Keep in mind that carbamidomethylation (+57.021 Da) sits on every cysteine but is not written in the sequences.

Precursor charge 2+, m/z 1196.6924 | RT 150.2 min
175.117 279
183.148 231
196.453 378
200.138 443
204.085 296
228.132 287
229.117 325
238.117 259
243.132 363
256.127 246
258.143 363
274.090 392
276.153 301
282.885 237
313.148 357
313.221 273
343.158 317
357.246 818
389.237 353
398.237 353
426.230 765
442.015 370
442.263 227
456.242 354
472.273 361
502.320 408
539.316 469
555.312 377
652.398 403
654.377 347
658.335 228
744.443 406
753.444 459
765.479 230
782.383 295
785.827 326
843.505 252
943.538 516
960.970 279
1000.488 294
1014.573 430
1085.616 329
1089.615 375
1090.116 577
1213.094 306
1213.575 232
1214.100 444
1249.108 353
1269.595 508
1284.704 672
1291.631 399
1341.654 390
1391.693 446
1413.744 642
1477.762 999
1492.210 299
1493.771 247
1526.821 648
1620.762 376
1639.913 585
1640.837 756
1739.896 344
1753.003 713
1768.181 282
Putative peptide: ITPGTGIILLEAQAATGSILDPIK (confidence 90%)
Chemical formula: C108H186N26O34; Monoisotopic mass: 2391.3625 Da; Explained intensity: 37%; Bond coverage: 11 of 23; Neutral mass: 2391.370 Da
Fragment annotation:
175.117 279 unassigned
183.148 231 unassigned
196.453 378 unassigned
200.138 443 unassigned
204.085 296 unassigned
228.132 287 unassigned
229.117 325 unassigned
238.117 259 int TPG-H2O
243.132 363 unassigned
256.127 246 int TPG
258.143 363 int GSI
274.090 392 unassigned
276.153 301 unassigned
282.885 237 unassigned
313.148 357 int PGTG
313.221 273 unassigned
343.158 317 unassigned
357.246 818 y3
389.237 353 unassigned
398.237 353 unassigned
426.230 765 int PGTGI
442.015 370 unassigned
442.263 227 unassigned
456.242 354 unassigned
472.273 361 y4
502.320 408 unassigned
539.316 469 int PGTGII
555.312 377 unassigned
652.398 403 unassigned
654.377 347 unassigned
658.335 228 unassigned
744.443 406 unassigned
753.444 459 b8
765.479 230 unassigned
782.383 295 unassigned
785.827 326 unassigned
843.505 252 unassigned
943.538 516 y9
960.970 279 unassigned
1000.488 294 unassigned
1014.573 430 y10
1085.616 329 y11
1089.615 375 y22^2
1090.116 577 y22^2 13C
1213.094 306 unassigned
1213.575 232 unassigned
1214.100 444 unassigned
1249.108 353 unassigned
1269.595 508 unassigned
1284.704 672 y13
1291.631 399 unassigned
1341.654 390 unassigned
1391.693 446 unassigned
1413.744 642 y14
1477.762 999 unassigned
1492.210 299 unassigned
1493.771 247 unassigned
1526.821 648 y15
1620.762 376 unassigned
1639.913 585 y16
1640.837 756 unassigned
1739.896 344 unassigned
1753.003 713 y17
1768.181 282 unassigned
Apparently also in the isolation window: AKIESELNDVCQCVLELLEK (2+, m/z 1195.60): 200.14 (b2), 276.15 (y2), 313.22 (b3), 389.24 (y3), 442.26 (b4), 502.32 (y4), 658.34 (b6), 744.44 (y6), 1000.49 (b9), 1291.63 (y10)

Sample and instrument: The origin of the sample is Sparus aurata. Recorded for this sample: material: skin mucus; treatment: repeated net-handling. Proteins were subjected to digestion with trypsin. The instrument used was Q Exactive.